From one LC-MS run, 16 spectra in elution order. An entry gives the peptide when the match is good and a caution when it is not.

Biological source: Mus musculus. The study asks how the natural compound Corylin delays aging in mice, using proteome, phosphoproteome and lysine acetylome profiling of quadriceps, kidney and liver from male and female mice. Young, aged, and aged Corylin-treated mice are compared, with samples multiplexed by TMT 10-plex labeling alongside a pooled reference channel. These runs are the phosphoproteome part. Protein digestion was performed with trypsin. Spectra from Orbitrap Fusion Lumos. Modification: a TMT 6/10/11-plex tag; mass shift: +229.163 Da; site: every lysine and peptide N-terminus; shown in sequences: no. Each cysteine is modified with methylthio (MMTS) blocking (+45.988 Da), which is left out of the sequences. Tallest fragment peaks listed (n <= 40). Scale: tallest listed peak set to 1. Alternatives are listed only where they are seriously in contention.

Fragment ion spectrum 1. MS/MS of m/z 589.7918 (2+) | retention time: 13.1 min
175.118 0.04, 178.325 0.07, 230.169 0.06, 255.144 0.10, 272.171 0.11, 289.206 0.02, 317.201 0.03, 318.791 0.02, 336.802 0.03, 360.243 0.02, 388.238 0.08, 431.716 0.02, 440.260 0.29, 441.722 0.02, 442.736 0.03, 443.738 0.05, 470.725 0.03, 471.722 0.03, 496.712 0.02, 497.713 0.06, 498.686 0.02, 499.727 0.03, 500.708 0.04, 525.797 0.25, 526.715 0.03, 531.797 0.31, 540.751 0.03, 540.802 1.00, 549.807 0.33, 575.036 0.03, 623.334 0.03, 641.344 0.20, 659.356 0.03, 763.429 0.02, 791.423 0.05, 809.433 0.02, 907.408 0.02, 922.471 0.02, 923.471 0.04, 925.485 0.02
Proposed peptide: SAPS[+79.9663]SPAPR
Conf.: 75%
Alternative assignments: SAPSS[+79.9663]PAPR (20%)
Same sequence; the site is what is uncertain.
From protein: DENN domain-containing protein 4B (Dennd4b, Q3U1Y4)
Peak identities under the best match:
- precursor-H3PO4²⁺, 540.802
- y4, 440.260
- b5-H3PO4, 641.344
- y2, 272.171
- y2-NH3, 255.144
- b2, 388.238
- cleaved tag, 230.169
- y1, 175.118
- b1, 317.201
- b7-H3PO4, 809.433
- b7, 907.408
- a2, 360.243
- a1, 289.206

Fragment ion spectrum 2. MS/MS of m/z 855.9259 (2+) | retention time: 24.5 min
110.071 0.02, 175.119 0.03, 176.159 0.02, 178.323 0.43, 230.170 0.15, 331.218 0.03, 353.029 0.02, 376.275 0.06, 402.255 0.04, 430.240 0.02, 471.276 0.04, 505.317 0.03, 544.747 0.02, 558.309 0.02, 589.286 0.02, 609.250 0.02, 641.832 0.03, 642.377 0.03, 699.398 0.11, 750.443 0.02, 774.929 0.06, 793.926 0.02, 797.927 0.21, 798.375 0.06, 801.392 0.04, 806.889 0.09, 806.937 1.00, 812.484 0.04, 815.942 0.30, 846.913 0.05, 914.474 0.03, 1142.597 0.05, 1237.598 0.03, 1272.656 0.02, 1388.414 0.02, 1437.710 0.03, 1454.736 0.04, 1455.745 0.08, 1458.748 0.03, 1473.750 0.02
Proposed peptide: TAS[+79.9663]SNEIGHEK
Conf.: 99%
From protein: RIKEN cDNA 2900026A02 gene (2900026A02Rik, A0A1B0GR85)
Peak identities:
- precursor-H3PO4²⁺, 806.937
- cleaved tag, 230.170
- y4, 699.398
- y1, 376.275
- y8, 1142.597
- precursor-H2O²⁺, 846.913
- b2, 402.255
- b6-H3PO4, 801.392
- y5, 812.484
- y10-H3PO4²⁺, 641.832
- y3, 642.377
- y2, 505.317
- b1, 331.218
- b7-H3PO4, 914.474
- b10-H3PO4, 1237.598
- b4-H3PO4, 558.309
- imm. H, 110.071

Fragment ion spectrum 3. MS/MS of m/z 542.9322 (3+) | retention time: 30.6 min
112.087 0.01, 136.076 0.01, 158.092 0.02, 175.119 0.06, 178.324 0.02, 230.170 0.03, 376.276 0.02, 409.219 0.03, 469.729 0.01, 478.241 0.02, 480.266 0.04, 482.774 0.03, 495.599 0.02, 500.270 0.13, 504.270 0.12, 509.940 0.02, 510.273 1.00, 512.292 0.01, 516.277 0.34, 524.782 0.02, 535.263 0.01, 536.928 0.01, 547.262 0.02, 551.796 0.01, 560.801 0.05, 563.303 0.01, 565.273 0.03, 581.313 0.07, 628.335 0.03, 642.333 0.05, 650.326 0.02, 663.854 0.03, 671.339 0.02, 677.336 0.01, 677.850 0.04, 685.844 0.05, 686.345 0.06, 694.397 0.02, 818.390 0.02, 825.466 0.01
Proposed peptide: SYTLNRSS[+79.9663]YAR
Conf.: 85%
Alternative assignments: SYTLNRS[+79.9663]SYAR (10%)
Same sequence; the site is what is uncertain.
From protein: Ankyrin-3 (Ank3, G5E8K5)
Peak identities under the best match:
- precursor-H3PO4³⁺, 510.273
- b3, 581.313
- y1, 175.119
- b8-H3PO4²⁺, 560.801
- b9-H3PO4²⁺, 642.333
- b10-H3PO4²⁺, 677.850
- b2, 480.266
- cleaved tag, 230.170
- y5-H3PO4, 565.273
- y3, 409.219
- b6²⁺, 482.774
- b4, 694.397
- y4-H3PO4, 478.241
- y1-NH3, 158.092
- b3-H2O, 563.303
- imm. Y, 136.076
- imm. R-NH3, 112.087
- precursor-H2O³⁺, 536.928

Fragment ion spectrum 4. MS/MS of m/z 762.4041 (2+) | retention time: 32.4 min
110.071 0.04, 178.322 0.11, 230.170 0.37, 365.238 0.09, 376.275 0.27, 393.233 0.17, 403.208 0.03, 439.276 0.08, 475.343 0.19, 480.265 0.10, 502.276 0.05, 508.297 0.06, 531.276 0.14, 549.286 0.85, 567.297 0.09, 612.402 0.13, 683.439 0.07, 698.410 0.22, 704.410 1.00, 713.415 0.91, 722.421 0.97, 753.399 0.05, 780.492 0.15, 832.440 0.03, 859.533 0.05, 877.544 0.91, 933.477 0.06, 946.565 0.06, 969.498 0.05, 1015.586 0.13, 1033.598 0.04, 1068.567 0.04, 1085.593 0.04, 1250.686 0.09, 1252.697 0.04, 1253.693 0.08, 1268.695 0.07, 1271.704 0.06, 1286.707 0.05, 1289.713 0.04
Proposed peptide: YSS[+79.9663]PPAHVK
Conf.: 99%
From protein: Titin (Ttn, A2ASS6)
Peak identities:
- precursor-H3PO4²⁺, 713.415
- y6, 877.544
- b3-H3PO4, 549.286
- cleaved tag, 230.170
- y1, 376.275
- y2, 475.343
- b1, 393.233
- y5, 780.492
- y3, 612.402
- b2, 480.265
- a1, 365.238
- y6²⁺, 439.276
- y4, 683.439
- y7-H3PO4, 946.565
- precursor-H2O²⁺, 753.399
- internal PPAHV, 502.276
- y8-H3PO4, 1033.598
- imm. H, 110.071
- internal PPAH, 403.208

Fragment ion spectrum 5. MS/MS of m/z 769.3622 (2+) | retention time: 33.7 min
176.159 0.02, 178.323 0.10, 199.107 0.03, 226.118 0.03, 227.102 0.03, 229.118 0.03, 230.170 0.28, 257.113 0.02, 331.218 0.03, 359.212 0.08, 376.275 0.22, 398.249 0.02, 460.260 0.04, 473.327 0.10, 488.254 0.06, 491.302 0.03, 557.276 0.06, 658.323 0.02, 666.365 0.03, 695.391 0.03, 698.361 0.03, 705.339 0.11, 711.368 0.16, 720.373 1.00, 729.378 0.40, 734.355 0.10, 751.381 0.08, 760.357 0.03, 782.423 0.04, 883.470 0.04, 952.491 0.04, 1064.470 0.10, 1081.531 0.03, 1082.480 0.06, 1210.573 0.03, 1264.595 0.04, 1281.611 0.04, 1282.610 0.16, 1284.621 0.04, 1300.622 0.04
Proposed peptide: EES[+79.9663]TSGFDK
Conf.: 98%
From protein: Thyroid hormone receptor-associated protein 3 (Thrap3, Q569Z6)
Peak identities:
- precursor-H3PO4²⁺, 720.373
- cleaved tag, 230.170
- y1, 376.275
- b8-H3PO4, 1064.470
- b1, 359.212
- b3-H3PO4, 557.276
- b2, 488.254
- y6, 883.470
- y7-H3PO4, 952.491
- a2, 460.260
- y5, 782.423
- y2, 491.302
- y8-H3PO4, 1081.531
- a1, 331.218
- y4, 695.391
- precursor-H2O²⁺, 760.357
- b4-H3PO4, 658.323

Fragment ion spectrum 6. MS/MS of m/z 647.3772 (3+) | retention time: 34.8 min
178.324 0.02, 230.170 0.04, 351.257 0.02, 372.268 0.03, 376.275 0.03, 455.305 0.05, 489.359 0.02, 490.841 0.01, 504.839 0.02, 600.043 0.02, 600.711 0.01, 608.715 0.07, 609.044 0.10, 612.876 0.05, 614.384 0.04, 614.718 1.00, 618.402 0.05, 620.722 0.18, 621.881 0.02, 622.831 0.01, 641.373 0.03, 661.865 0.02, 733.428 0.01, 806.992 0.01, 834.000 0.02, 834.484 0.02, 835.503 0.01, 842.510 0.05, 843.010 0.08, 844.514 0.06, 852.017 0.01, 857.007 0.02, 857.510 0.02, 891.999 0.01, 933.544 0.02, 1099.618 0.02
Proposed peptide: KRPS[+79.9663]VTDEIK
Conf.: 99%
From protein: A-kinase anchor protein 6 (Akap6, Q2VEB4)
Peak identities:
- precursor-H3PO4³⁺, 614.718
- b7-H3PO4²⁺, 612.876
- b4-H3PO4²⁺, 455.305
- y3, 618.402
- cleaved tag, 230.170
- precursor-H2O³⁺, 641.373
- b2²⁺, 372.268
- y1, 376.275
- y5, 834.484
- y8-H3PO4, 1099.618
- b5-H3PO4²⁺, 504.839
- y2, 489.359
- y6, 933.544
- b7²⁺, 661.865
- y4, 733.428

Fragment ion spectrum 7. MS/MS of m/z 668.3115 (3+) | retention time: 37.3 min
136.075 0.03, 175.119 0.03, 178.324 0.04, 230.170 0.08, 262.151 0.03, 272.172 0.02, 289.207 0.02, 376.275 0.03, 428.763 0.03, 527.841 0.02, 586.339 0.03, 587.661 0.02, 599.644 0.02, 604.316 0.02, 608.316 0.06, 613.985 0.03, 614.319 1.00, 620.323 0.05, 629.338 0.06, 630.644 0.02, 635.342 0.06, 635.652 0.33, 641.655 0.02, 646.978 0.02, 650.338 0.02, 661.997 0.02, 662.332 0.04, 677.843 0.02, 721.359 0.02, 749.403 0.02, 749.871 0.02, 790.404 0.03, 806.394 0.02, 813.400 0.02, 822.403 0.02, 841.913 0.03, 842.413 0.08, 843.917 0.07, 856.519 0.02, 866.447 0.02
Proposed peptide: SM[+15.9949]SVYCSPAKS[+79.9663]SR
Conf.: 85%
Alternative assignments: SM[+15.9949]SVYCS[+79.9663]PAKSSR (10%)
Same sequence; the site is what is uncertain.
From protein: Sarcoplasmic/endoplasmic reticulum calcium ATPase 1 (Atp2a1, Q8R429)
Peak identities under the best match:
- precursor-H3PO4³⁺, 635.652
- cleaved tag, 230.170
- y1, 175.119
- b4-CH4SO, 586.339
- y2, 262.151
- y6-H3PO4²⁺, 428.763
- imm. Y, 136.075
- a1, 289.207
- b5-CH4SO, 749.403
- b4, 650.338
- y11-H3PO4²⁺, 721.359
- b5, 813.400
- precursor-CH4SO³⁺, 646.978
- y10-H3PO4²⁺, 677.843
- b11-H3PO4²⁺, 822.403
- y6-H3PO4, 856.519

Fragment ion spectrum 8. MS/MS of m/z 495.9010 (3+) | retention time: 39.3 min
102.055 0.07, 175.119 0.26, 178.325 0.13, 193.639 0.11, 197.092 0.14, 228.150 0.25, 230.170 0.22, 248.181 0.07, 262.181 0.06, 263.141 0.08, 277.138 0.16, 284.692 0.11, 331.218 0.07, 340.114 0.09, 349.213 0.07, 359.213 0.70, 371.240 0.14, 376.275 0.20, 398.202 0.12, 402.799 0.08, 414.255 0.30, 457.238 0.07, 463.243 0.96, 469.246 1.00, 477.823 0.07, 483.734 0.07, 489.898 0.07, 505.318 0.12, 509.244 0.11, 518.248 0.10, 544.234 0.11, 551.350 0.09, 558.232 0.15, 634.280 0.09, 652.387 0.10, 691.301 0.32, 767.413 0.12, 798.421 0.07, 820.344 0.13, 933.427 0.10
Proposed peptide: RS[+79.9663]LEGGGCPVR
Conf.: 99%
From protein: FH1/FH2 domain-containing protein 1 (Fhod1, Q6P9Q4)
Peak identities:
- precursor-H3PO4³⁺, 463.243
- y7, 691.301
- y1, 175.119
- b2-H3PO4²⁺, 228.150
- cleaved tag, 230.170
- b2²⁺, 277.138
- b8²⁺, 558.232
- y3, 371.240
- y8, 820.344
- b4²⁺, 398.202
- b3-H3PO4²⁺, 284.692
- b1²⁺, 193.639
- b8-H3PO4²⁺, 509.244
- y9, 933.427
- y6, 634.280
- precursor-H2O³⁺, 489.898
- b4-H3PO4²⁺, 349.213
- b7²⁺, 483.734
- imm. E, 102.055

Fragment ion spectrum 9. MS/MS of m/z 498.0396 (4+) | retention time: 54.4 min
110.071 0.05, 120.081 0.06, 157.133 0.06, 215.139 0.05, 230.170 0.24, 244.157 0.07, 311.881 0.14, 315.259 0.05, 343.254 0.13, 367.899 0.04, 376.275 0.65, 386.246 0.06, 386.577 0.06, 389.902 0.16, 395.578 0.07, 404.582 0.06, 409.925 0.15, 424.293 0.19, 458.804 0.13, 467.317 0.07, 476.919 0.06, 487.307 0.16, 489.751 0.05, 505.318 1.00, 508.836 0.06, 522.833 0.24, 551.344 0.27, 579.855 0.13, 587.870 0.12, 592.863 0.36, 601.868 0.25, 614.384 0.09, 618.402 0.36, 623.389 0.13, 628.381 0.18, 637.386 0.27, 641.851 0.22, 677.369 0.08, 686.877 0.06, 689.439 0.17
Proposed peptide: IFKS[+79.9663]QGTALEK
Conf.: 99%
From protein: Malate dehydrogenase, cytoplasmic (Mdh1, P14152)
Peak identities:
- y2, 505.318
- y1, 376.275
- y3, 618.402
- b8-H3PO4²⁺, 637.386
- b6-H3PO4²⁺, 551.344
- b7-H3PO4²⁺, 601.868
- cleaved tag, 230.170
- b5-H3PO4²⁺, 522.833
- b7-H2O²⁺, 641.851
- b3²⁺, 424.293
- y4, 689.439
- y2-H2O, 487.307
- b1, 343.254
- b4-H3PO4²⁺, 458.804
- b8-H2O²⁺, 677.369
- y2-H2O²⁺, 244.157
- imm. F, 120.081
- a1, 315.259

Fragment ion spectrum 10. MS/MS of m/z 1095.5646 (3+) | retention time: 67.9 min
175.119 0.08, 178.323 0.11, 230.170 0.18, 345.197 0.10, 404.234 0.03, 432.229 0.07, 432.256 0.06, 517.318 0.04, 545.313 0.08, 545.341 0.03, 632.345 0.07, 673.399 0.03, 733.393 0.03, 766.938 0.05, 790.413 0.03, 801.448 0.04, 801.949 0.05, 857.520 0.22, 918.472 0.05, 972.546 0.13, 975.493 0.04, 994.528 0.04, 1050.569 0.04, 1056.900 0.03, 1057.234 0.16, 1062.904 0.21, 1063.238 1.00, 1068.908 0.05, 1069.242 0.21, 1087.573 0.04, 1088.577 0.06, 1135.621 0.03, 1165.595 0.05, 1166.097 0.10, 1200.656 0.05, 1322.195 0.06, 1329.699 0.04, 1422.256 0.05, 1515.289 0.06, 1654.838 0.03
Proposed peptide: DSLSTGQGLSKS[+79.9663]QQELDDALQIGSLR
Conf.: 95%
From protein: Transforming, acidic coiled-coil containing protein 2 (Tacc2, E9Q8T1)
Peak identities:
- y8, 857.520
- precursor-H3PO4³⁺, 1062.904
- cleaved tag, 230.170
- y9, 972.546
- b1, 345.197
- b18-H3PO4²⁺ isotope, 1166.097
- b3, 545.313
- y1, 175.119
- b4, 632.345
- b2, 432.229
- y4, 432.256
- b9, 1088.577
- b7, 918.472
- b18-H3PO4²⁺, 1165.595
- b11²⁺, 766.938
- b12-H3PO4²⁺ isotope, 801.949
- y11, 1200.656
- y12, 1329.699
- b8, 975.493
- y10, 1087.573
- b12-H3PO4²⁺, 801.448
- b16-H3PO4²⁺, 1050.569
- a3, 517.318
- b5, 733.393
- y5, 545.341
- y6, 673.399
- a2, 404.234
- y15-H3PO4, 1654.838
- b6, 790.413

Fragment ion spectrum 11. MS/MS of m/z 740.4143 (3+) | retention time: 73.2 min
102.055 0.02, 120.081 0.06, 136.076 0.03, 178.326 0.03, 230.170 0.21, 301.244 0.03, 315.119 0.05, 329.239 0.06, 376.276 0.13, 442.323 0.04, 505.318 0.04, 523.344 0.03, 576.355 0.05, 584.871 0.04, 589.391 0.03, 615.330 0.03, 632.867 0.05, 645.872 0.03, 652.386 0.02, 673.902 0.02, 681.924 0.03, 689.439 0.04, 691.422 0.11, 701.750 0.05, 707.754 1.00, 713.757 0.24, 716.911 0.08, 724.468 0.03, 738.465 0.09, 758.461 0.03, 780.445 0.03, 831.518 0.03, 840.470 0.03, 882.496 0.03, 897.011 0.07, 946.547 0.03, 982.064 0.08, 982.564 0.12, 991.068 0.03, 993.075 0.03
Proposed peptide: VIFLENYRVS[+79.9663]LAEK
Conf.: 99%
Peak identities:
- precursor-H3PO4³⁺, 707.754
- cleaved tag, 230.170
- y1, 376.276
- b10-H3PO4²⁺, 716.911
- y13-H3PO4²⁺, 897.011
- b1, 329.239
- imm. F, 120.081
- y3, 576.355
- b8²⁺, 632.867
- b2, 442.323
- y2, 505.318
- y4, 689.439
- a1, 301.244
- b5, 831.518
- y9-H3PO4²⁺, 645.872
- imm. Y, 136.076
- y5-H3PO4, 758.461
- y12-H3PO4²⁺, 840.470
- b3, 589.391
- imm. E, 102.055

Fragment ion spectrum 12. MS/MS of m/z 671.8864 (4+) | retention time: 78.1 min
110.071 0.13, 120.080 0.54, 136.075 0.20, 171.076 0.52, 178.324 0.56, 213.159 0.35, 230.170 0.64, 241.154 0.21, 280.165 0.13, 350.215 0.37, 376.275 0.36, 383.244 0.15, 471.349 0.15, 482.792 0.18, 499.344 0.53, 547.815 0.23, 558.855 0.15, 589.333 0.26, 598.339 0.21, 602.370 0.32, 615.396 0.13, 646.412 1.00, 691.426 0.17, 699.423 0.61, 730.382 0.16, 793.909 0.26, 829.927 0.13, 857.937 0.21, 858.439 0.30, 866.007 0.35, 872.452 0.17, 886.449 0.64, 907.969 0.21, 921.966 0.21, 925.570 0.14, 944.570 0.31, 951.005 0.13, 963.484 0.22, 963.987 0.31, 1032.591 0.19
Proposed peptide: VGIFPISYVEKLT[+79.9663]PPEK
Conf.: 85%
From protein: Sorbin and SH3 domain-containing protein 2 (Sorbs2, Q3UTJ2)
Peak identities:
- b4, 646.412
- cleaved tag, 230.170
- y4, 699.423
- imm. F, 120.080
- b3, 499.344
- y4²⁺, 350.215
- y1, 376.275
- y11-H3PO4²⁺, 866.007
- y3, 602.370
- b13-H3PO4²⁺, 944.570
- imm. Y, 136.075
- y8-H3PO4²⁺, 691.426
- a3, 471.349
- b7-H2O, 925.570

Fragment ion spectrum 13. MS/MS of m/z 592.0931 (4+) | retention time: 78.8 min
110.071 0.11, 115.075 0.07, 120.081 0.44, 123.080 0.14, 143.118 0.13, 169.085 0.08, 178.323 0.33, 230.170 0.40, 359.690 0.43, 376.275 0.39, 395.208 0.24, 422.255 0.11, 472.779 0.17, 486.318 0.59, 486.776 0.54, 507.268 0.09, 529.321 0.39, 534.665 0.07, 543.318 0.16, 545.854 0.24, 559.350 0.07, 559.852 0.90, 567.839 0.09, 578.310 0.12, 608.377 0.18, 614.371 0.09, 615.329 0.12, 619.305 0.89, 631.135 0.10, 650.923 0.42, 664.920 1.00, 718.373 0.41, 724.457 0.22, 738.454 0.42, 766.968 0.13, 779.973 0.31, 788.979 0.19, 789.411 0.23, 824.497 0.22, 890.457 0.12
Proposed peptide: GLVDKFPLFTAVY[+79.9663]K
Conf.: 99%
From protein: Glycerol-3-phosphate dehydrogenase [NAD(+)], cytoplasmic (Gpd1, P13707)
Peak identities:
- b8²⁺, 664.920
- b6²⁺, 559.852
- y2, 619.305
- b5²⁺, 486.318
- imm. F, 120.081
- y3²⁺, 359.690
- b9²⁺, 738.454
- y3, 718.373
- cleaved tag, 230.170
- y1, 376.275
- b10-H2O²⁺, 779.973
- y4²⁺, 395.208
- y4, 789.411
- b11²⁺, 824.497
- b10²⁺, 788.979
- b7²⁺, 608.377
- y5, 890.457
- y8-H2O²⁺, 615.329
- b4, 614.371

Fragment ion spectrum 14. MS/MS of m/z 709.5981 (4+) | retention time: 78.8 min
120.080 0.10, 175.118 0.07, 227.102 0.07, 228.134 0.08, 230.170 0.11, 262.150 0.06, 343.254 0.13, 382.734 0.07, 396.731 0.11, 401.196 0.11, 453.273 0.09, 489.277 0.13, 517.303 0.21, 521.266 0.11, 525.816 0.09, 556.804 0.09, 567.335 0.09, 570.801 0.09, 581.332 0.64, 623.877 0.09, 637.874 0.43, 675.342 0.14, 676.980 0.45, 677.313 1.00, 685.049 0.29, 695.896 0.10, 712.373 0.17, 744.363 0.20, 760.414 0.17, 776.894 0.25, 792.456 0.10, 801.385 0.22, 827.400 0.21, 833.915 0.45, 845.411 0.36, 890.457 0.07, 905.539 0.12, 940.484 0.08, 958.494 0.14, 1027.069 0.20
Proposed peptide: IPQSHIQQICENILTS[+79.9663]GENLSR
Conf.: 95%
From protein: Glutathione S-transferase LANCL1 (Lancl1, O89112)
Peak identities:
- b8²⁺, 581.332
- b12²⁺, 833.915
- b9²⁺, 637.874
- y8-H3PO4, 845.411
- b11²⁺, 776.894
- b7²⁺, 517.303
- y7-H3PO4, 744.363
- b10²⁺, 712.373
- y9-H3PO4, 958.494
- y6, 675.342
- b1, 343.254
- y4, 489.277
- b6, 905.539
- b5²⁺, 396.731
- cleaved tag, 230.170
- b5, 792.456
- b6²⁺, 453.273
- internal NI, 228.134
- b13²⁺, 890.457
- y1, 175.118
- y2, 262.150

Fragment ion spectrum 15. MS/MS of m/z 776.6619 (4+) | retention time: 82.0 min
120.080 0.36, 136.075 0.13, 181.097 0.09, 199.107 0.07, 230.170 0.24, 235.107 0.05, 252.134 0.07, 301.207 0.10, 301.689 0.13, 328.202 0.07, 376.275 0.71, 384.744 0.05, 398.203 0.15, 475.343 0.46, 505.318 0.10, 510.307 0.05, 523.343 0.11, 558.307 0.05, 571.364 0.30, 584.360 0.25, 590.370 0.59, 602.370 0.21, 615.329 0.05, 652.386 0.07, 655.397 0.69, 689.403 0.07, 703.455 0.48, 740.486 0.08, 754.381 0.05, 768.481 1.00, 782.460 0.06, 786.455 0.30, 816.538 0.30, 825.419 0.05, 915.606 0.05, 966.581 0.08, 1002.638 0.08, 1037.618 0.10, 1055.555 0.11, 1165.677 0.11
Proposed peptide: APSVALPTAQVS[+79.9663]TDSGYFSVLLDVK
Conf.: 30%
Alternative assignments: APSVALPTAQVSTDSGY[+79.9663]FSVLLDVK (25%); APSVALPTAQVSTDS[+79.9663]GYFSVLLDVK (25%); APSVALPTAQVST[+79.9663]DSGYFSVLLDVK (15%)
Same sequence; the site is what is uncertain.
From protein: Heat shock protein beta-6 (Hspb6, Q5EBG6)
Peak identities under the best match:
- b6, 768.481
- y1, 376.275
- b5, 655.397
- y3, 590.370
- y4, 703.455
- y2, 475.343
- imm. F, 120.080
- y5, 816.538
- b4, 584.360
- cleaved tag, 230.170
- internal PTAQ, 398.203
- imm. Y, 136.075
- b10, 1165.677
- b1, 301.207
- b9, 1037.618
- internal PT-H2O, 181.097
- b8, 966.581
- a6, 740.486
- y7, 1002.638
- internal PT, 199.107
- y6, 915.606
- internal FS, 235.107

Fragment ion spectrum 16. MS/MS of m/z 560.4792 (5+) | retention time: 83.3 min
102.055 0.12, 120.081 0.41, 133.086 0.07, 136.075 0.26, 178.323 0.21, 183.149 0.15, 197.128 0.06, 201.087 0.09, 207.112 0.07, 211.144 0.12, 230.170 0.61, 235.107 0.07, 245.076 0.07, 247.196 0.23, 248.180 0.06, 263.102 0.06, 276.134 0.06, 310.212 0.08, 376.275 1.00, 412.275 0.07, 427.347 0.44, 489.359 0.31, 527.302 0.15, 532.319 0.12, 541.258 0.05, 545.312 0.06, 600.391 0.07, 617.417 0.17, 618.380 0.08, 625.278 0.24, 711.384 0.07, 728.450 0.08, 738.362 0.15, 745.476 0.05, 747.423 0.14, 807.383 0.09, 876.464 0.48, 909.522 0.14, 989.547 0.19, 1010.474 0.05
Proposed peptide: S[+79.9663]LDLSGQAFDEAYAEFQQLK
Conf.: 90%
From protein: Myomesin 2 (Myom2, Q14BI5)
Peak identities:
- y1, 376.275
- cleaved tag, 230.170
- imm. F, 120.081
- y2, 489.359
- imm. Y, 136.075
- b3, 625.278
- y3, 617.417
- b3-H3PO4, 527.302
- b4, 738.362
- imm. E, 102.055
- internal EA, 201.087
- b5-H2O, 807.383
- y4-NH3, 728.450
- internal DE, 245.076
- y3-NH3, 600.391
- b2-H3PO4, 412.275
- internal AY, 235.107
- internal AY-CO, 207.112
- internal FQ, 276.134
- internal FD, 263.102
- b7, 1010.474
- y4, 745.476